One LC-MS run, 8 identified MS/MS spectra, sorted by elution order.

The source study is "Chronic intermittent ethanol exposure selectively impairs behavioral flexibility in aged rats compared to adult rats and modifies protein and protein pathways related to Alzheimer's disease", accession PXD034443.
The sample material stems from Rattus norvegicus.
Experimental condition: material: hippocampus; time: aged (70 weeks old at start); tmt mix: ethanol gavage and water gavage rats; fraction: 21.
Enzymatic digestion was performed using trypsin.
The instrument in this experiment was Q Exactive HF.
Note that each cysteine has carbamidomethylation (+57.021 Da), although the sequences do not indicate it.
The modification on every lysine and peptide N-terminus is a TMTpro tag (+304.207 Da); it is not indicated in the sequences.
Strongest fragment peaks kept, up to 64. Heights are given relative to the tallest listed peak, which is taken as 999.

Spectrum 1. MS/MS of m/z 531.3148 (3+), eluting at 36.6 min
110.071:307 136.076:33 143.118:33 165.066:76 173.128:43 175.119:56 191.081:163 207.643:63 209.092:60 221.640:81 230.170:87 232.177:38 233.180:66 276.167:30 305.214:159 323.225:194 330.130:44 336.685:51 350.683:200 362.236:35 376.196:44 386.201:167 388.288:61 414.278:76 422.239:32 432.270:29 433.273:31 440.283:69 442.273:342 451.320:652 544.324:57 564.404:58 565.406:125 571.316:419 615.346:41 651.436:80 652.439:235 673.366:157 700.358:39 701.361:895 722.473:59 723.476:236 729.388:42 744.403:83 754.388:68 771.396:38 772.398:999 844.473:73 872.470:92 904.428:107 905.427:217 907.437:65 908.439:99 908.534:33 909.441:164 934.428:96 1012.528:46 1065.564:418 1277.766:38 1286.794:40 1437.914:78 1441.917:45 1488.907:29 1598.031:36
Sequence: HEEAVASLK
Estimated probability: 99%
Competing matches: -
Formula: C58[13C]14H120N14[15N]4O21 | Calculated mass: 1590.9227 Da | Intensity explained: 32% | Protein's organism: Rattus norvegicus | Order not shown by the fragments: none
Annotated peaks:
110.071 307 H immonium
136.076 33 unknown
143.118 33 unknown
165.066 76 unknown
173.128 43 unknown
175.119 56 unknown
191.081 163 unknown
207.643 63 unknown
209.092 60 unknown
221.640 81 b1 2+
230.170 87 unknown
232.177 38 unknown
233.180 66 unknown
276.167 30 unknown
305.214 159 whole tag
323.225 194 unknown
330.130 44 internal-EEA
336.685 51 unknown
350.683 200 b3 2+
362.236 35 unknown
376.196 44 unknown
386.201 167 b4 2+
388.288 61 unknown
414.278 76 a1
422.239 32 unknown
432.270 29 unknown
433.273 31 unknown
440.283 69 unknown
442.273 342 b1
451.320 652 y1
544.324 57 unknown
564.404 58 y2
565.406 125 unknown
571.316 419 b2
615.346 41 unknown
651.436 80 y3
652.439 235 unknown
673.366 157 unknown
700.358 39 b3
701.361 895 unknown
722.473 59 y4
723.476 236 unknown
729.388 42 unknown
744.403 83 unknown
754.388 68 unknown
771.396 38 b4
772.398 999 unknown
844.473 73 unknown
872.470 92 unknown
904.428 107 unknown
905.427 217 unknown
907.437 65 unknown
908.439 99 unknown
908.534 33 unknown
909.441 164 unknown
934.428 96 unknown
1012.528 46 unknown
1065.564 418 unknown
1277.766 38 unknown
1286.794 40 unknown
1437.914 78 unknown
1441.917 45 unknown
1488.907 29 unknown
1598.031 36 unknown

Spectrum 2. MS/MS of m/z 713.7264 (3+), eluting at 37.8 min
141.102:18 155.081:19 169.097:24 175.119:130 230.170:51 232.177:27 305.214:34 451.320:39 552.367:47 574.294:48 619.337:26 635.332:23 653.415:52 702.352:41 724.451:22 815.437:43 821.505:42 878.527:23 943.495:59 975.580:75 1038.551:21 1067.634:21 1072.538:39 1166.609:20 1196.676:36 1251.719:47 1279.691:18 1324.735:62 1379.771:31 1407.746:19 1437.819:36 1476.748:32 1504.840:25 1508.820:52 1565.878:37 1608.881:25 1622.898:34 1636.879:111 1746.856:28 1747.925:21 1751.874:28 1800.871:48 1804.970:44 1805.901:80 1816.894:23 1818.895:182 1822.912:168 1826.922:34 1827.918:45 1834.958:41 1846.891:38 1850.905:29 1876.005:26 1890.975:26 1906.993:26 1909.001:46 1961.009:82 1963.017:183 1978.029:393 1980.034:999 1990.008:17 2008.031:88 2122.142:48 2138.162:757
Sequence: SNEKEQLQGLNDR
Estimated probability: 90%
Competing matches: -
Formula: C77[13C]14H153N23[15N]4O31 | Calculated mass: 2138.1577 Da | Intensity explained: 14% | Protein's organism: Rattus norvegicus | Order not shown by the fragments: N2-E3, L10-D12
Annotated peaks:
141.102 18 unknown
155.081 19 unknown
169.097 24 unknown
175.119 130 y1
230.170 51 unknown
232.177 27 unknown
305.214 34 whole tag
451.320 39 unknown
552.367 47 unknown
574.294 48 y5
619.337 26 unknown
635.332 23 b3
653.415 52 unknown
702.352 41 y6
724.451 22 unknown
815.437 43 y7
821.505 42 unknown
878.527 23 unknown
943.495 59 y8
975.580 75 unknown
1038.551 21 unknown
1067.634 21 b4
1072.538 39 y9
1166.609 20 unknown
1196.676 36 b5
1251.719 47 unknown
1279.691 18 unknown
1324.735 62 b6
1379.771 31 unknown
1407.746 19 unknown
1437.819 36 b7
1476.748 32 unknown
1504.840 25 y10
1508.820 52 unknown
1565.878 37 b8
1608.881 25 unknown
1622.898 34 b9
1636.879 111 unknown
1746.856 28 unknown
1747.925 21 y12
1751.874 28 unknown
1800.871 48 unknown
1804.970 44 unknown
1805.901 80 unknown
1816.894 23 unknown
1818.895 182 unknown
1822.912 168 unknown
1826.922 34 unknown
1827.918 45 unknown
1834.958 41 unknown
1846.891 38 unknown
1850.905 29 unknown
1876.005 26 unknown
1890.975 26 unknown
1906.993 26 unknown
1909.001 46 unknown
1961.009 82 unknown
1963.017 183 unknown
1978.029 393 unknown
1980.034 999 unknown
1990.008 17 unknown
2008.031 88 unknown
2122.142 48 unknown
2138.162 757 unknown

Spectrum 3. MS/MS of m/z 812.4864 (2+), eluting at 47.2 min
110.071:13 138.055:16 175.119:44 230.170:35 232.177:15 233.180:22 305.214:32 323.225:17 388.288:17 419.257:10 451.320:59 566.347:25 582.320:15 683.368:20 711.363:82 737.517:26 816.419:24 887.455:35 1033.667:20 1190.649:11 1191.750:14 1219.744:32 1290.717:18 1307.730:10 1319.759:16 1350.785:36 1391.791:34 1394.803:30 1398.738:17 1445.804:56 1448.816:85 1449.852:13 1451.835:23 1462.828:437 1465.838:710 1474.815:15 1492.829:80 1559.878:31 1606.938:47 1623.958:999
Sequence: KAGPAWMVR
Estimated probability: 90%
Competing matches: -
Formula: C62[13C]14H124N16[15N]4O16S | Calculated mass: 1622.9576 Da | Intensity explained: 39% | Protein's organism: Rattus norvegicus | Order not shown by the fragments: G3-A5
Annotated peaks:
110.071 13 unknown
138.055 16 unknown
175.119 44 y1
230.170 35 unknown
232.177 15 unknown
233.180 22 unknown
305.214 32 whole tag
323.225 17 unknown
388.288 17 unknown
419.257 10 unknown
451.320 59 unknown
566.347 25 unknown
582.320 15 unknown
683.368 20 unknown
711.363 82 unknown
737.517 26 b1
816.419 24 y7
887.455 35 y8
1033.667 20 b5
1190.649 11 unknown
1191.750 14 a6
1219.744 32 b6
1290.717 18 unknown
1307.730 10 unknown
1319.759 16 unknown
1350.785 36 b7
1391.791 34 unknown
1394.803 30 unknown
1398.738 17 unknown
1445.804 56 unknown
1448.816 85 unknown
1449.852 13 b8
1451.835 23 unknown
1462.828 437 unknown
1465.838 710 unknown
1474.815 15 unknown
1492.829 80 unknown
1559.878 31 unknown
1606.938 47 unknown
1623.958 999 prec

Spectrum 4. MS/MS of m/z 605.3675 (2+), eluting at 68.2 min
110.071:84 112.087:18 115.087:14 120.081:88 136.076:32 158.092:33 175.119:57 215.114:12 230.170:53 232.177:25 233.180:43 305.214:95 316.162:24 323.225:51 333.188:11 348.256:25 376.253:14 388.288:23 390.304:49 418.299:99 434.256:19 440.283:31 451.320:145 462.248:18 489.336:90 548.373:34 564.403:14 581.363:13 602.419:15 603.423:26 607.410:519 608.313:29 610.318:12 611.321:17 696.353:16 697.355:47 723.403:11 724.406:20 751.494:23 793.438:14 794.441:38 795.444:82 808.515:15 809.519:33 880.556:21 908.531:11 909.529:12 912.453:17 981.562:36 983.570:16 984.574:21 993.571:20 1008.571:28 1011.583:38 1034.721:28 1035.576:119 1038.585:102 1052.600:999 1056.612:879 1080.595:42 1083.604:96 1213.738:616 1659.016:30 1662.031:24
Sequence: IAIFGATGR
Estimated probability: 90%
Competing matches: -
Formula: C49[13C]7H93N13[15N]2O14 | Calculated mass: 1208.7202 Da | Intensity explained: 12% | Order not shown by the fragments: F4-A6, T7-G8
Annotated peaks:
110.071 84 unknown
112.087 18 R-NH3 immonium
115.087 14 unknown
120.081 88 F immonium
136.076 32 unknown
158.092 33 y1-NH3
175.119 57 y1
215.114 12 y2-NH3
230.170 53 unknown
232.177 25 unknown
233.180 43 unknown
305.214 95 whole tag
316.162 24 y3-NH3
323.225 51 unknown
333.188 11 y3
348.256 25 unknown
376.253 14 unknown
388.288 23 unknown
390.304 49 a1
418.299 99 b1
434.256 19 unknown
440.283 31 unknown
451.320 145 unknown
462.248 18 unknown
489.336 90 b2
548.373 34 unknown
564.403 14 unknown
581.363 13 unknown
602.419 15 b3
603.423 26 unknown
607.410 519 unknown
608.313 29 y6
610.318 12 unknown
611.321 17 unknown
696.353 16 unknown
697.355 47 unknown
723.403 11 unknown
724.406 20 unknown
751.494 23 unknown
793.438 14 unknown
794.441 38 unknown
795.444 82 unknown
808.515 15 unknown
809.519 33 unknown
880.556 21 unknown
908.531 11 unknown
909.529 12 unknown
912.453 17 unknown
981.562 36 unknown
983.570 16 unknown
984.574 21 unknown
993.571 20 unknown
1008.571 28 unknown
1011.583 38 unknown
1034.721 28 unknown
1035.576 119 unknown
1038.585 102 unknown
1052.600 999 unknown
1056.612 879 unknown
1080.595 42 unknown
1083.604 96 unknown
1213.738 616 unknown
1659.016 30 unknown
1662.031 24 unknown

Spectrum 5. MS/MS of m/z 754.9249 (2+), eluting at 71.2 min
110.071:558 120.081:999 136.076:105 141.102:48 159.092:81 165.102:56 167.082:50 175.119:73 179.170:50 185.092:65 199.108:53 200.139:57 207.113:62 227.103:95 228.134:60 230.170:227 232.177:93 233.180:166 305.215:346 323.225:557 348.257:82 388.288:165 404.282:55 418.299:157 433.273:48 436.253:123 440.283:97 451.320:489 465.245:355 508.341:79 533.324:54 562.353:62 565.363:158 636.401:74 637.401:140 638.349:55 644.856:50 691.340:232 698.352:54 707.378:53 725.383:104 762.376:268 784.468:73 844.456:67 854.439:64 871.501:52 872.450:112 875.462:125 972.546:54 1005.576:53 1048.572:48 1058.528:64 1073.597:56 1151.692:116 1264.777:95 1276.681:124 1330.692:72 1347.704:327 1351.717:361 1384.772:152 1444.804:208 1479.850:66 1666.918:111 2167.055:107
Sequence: MTTSFWK
Estimated probability: 99%
Competing matches: -
Formula: C58[13C]14H111N11[15N]4O17S | Calculated mass: 1507.8354 Da | Intensity explained: 32% | Protein's organism: Rattus norvegicus | Order not shown by the fragments: none
Annotated peaks:
110.071 558 unknown
120.081 999 F immonium
136.076 105 unknown
141.102 48 unknown
159.092 81 W immonium
165.102 56 unknown
167.082 50 unknown
175.119 73 unknown
179.170 50 unknown
185.092 65 unknown
199.108 53 unknown
200.139 57 unknown
207.113 62 unknown
227.103 95 unknown
228.134 60 unknown
230.170 227 unknown
232.177 93 unknown
233.180 166 unknown
305.215 346 whole tag
323.225 557 unknown
348.257 82 unknown
388.288 165 unknown
404.282 55 unknown
418.299 157 unknown
433.273 48 unknown
436.253 123 b1
440.283 97 unknown
451.320 489 y1
465.245 355 unknown
508.341 79 unknown
533.324 54 unknown
562.353 62 unknown
565.363 158 unknown
636.401 74 unknown
637.401 140 y2
638.349 55 b3
644.856 50 unknown
691.340 232 unknown
698.352 54 unknown
707.378 53 b4-H2O
725.383 104 b4
762.376 268 unknown
784.468 73 y3
844.456 67 a5
854.439 64 b5-H2O
871.501 52 y4
872.450 112 b5
875.462 125 unknown
972.546 54 y5
1005.576 53 unknown
1048.572 48 unknown
1058.528 64 b6
1073.597 56 y6
1151.692 116 unknown
1264.777 95 unknown
1276.681 124 unknown
1330.692 72 unknown
1347.704 327 unknown
1351.717 361 unknown
1384.772 152 unknown
1444.804 208 unknown
1479.850 66 unknown
1666.918 111 unknown
2167.055 107 unknown

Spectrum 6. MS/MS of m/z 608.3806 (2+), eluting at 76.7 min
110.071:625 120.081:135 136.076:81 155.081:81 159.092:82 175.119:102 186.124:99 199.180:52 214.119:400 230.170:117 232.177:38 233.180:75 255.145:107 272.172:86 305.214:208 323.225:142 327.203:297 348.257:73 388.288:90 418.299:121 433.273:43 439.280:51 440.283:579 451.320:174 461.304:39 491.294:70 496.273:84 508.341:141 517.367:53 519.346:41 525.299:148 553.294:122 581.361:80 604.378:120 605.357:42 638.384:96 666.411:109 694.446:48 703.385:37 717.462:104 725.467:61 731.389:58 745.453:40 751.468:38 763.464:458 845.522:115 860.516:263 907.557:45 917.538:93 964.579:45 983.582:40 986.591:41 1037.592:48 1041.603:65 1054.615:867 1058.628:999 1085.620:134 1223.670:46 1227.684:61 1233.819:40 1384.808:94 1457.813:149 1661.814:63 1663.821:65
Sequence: WIIQVPR
Estimated probability: 90%
Competing matches: -
Formula: C52[13C]7H95N13[15N]2O12 | Calculated mass: 1214.7460 Da | Intensity explained: 12% | Protein's organism: Rattus norvegicus | Order not shown by the fragments: none
Annotated peaks:
110.071 625 unknown
120.081 135 unknown
136.076 81 unknown
155.081 81 unknown
159.092 82 W immonium
175.119 102 y1
186.124 99 unknown
199.180 52 unknown
214.119 400 unknown
230.170 117 unknown
232.177 38 unknown
233.180 75 unknown
255.145 107 y2-NH3
272.172 86 y2
305.214 208 whole tag
323.225 142 unknown
327.203 297 unknown
348.257 73 unknown
388.288 90 unknown
418.299 121 unknown
433.273 43 unknown
439.280 51 unknown
440.283 579 unknown
451.320 174 unknown
461.304 39 unknown
491.294 70 b1
496.273 84 unknown
508.341 141 unknown
517.367 53 unknown
519.346 41 unknown
525.299 148 unknown
553.294 122 unknown
581.361 80 unknown
604.378 120 b2
605.357 42 unknown
638.384 96 unknown
666.411 109 unknown
694.446 48 unknown
703.385 37 unknown
717.462 104 b3
725.467 61 y6
731.389 58 unknown
745.453 40 unknown
751.468 38 unknown
763.464 458 unknown
845.522 115 b4
860.516 263 unknown
907.557 45 unknown
917.538 93 unknown
964.579 45 unknown
983.582 40 unknown
986.591 41 unknown
1037.592 48 unknown
1041.603 65 unknown
1054.615 867 unknown
1058.628 999 unknown
1085.620 134 unknown
1223.670 46 unknown
1227.684 61 unknown
1233.819 40 unknown
1384.808 94 unknown
1457.813 149 unknown
1661.814 63 unknown
1663.821 65 unknown

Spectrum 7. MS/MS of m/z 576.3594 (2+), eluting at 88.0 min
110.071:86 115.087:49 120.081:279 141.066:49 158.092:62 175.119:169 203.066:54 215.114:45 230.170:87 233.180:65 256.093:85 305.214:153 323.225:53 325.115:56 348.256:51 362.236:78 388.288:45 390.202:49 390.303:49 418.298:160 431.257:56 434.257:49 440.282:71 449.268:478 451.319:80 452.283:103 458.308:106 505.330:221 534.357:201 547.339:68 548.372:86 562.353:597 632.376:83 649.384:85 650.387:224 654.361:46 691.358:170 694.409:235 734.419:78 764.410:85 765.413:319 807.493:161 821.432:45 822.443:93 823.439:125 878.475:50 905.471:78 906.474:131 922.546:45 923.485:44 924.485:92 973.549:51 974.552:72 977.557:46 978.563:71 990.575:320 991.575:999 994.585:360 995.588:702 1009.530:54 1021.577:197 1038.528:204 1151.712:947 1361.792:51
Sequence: LFELLGR
Estimated probability: 90%
Competing matches: -
Formula: C48[13C]7H91N11[15N]2O13 | Calculated mass: 1150.7035 Da | Intensity explained: 24% | Order not shown by the fragments: F2-E3, L5-G6
Annotated peaks:
110.071 86 unknown
115.087 49 unknown
120.081 279 F immonium
141.066 49 unknown
158.092 62 y1-NH3
175.119 169 y1
203.066 54 unknown
215.114 45 y2-NH3
230.170 87 unknown
233.180 65 unknown
256.093 85 unknown
305.214 153 whole tag
323.225 53 unknown
325.115 56 unknown
348.256 51 unknown
362.236 78 unknown
388.288 45 unknown
390.202 49 unknown
390.303 49 a1
418.298 160 b1
431.257 56 unknown
434.257 49 unknown
440.282 71 unknown
449.268 478 unknown
451.319 80 unknown
452.283 103 unknown
458.308 106 y4
505.330 221 unknown
534.357 201 unknown
547.339 68 unknown
548.372 86 unknown
562.353 597 unknown
632.376 83 unknown
649.384 85 unknown
650.387 224 unknown
654.361 46 unknown
691.358 170 unknown
694.409 235 b3
734.419 78 y6
764.410 85 unknown
765.413 319 unknown
807.493 161 b4
821.432 45 unknown
822.443 93 unknown
823.439 125 unknown
878.475 50 unknown
905.471 78 unknown
906.474 131 unknown
922.546 45 unknown
923.485 44 unknown
924.485 92 unknown
973.549 51 unknown
974.552 72 unknown
977.557 46 unknown
978.563 71 unknown
990.575 320 unknown
991.575 999 unknown
994.585 360 unknown
995.588 702 unknown
1009.530 54 unknown
1021.577 197 unknown
1038.528 204 unknown
1151.712 947 prec
1361.792 51 unknown

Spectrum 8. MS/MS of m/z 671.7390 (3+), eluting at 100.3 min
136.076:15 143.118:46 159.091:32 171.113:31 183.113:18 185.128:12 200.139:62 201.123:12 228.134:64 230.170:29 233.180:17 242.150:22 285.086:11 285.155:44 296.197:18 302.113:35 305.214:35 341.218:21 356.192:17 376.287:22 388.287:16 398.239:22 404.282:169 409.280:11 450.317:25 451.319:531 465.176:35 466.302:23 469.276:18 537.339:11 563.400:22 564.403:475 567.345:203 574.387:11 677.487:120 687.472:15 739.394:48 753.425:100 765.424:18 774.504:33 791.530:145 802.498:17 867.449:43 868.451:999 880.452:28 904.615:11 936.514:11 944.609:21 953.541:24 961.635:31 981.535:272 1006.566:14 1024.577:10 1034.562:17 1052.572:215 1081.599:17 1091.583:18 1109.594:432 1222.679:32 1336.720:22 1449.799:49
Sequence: VYWDLAGLNLIK
Estimated probability: 99%
Competing matches: -
Formula: C84[13C]14H155N17[15N]4O23 | Calculated mass: 2012.1956 Da | Intensity explained: 91% | Protein's organism: Rattus norvegicus | Order not shown by the fragments: none
Annotated peaks:
136.076 15 Y immonium
143.118 46 internal-GL-CO
159.091 32 W immonium
171.113 31 internal-GL
183.113 18 unknown
185.128 12 internal-LA
200.139 62 internal-LN-CO
201.123 12 unknown
228.134 64 internal-LN
230.170 29 unknown
233.180 17 unknown
242.150 22 internal-LAG
285.086 11 unknown
285.155 44 internal-GLN
296.197 18 unknown
302.113 35 internal-WD
305.214 35 whole tag
341.218 21 internal-LNL
356.192 17 internal-AGLN
376.287 22 a1
388.287 16 unknown
398.239 22 internal-GLNL
404.282 169 b1
409.280 11 unknown
450.317 25 unknown
451.319 531 y1
465.176 35 internal-YWD
466.302 23 unknown
469.276 18 unknown
537.339 11 unknown
563.400 22 unknown
564.403 475 y2
567.345 203 b2
574.387 11 unknown
677.487 120 y3
687.472 15 unknown
739.394 48 unknown
753.425 100 b3
765.424 18 unknown
774.504 33 y4-NH3
791.530 145 y4
802.498 17 unknown
867.449 43 unknown
868.451 999 b4
880.452 28 unknown
904.615 11 y5
936.514 11 unknown
944.609 21 y6-NH3
953.541 24 a5
961.635 31 y6
981.535 272 b5
1006.566 14 unknown
1024.577 10 a6
1034.562 17 b6-H2O
1052.572 215 b6
1081.599 17 a7
1091.583 18 b7-H2O
1109.594 432 b7
1222.679 32 b8
1336.720 22 b9
1449.799 49 b10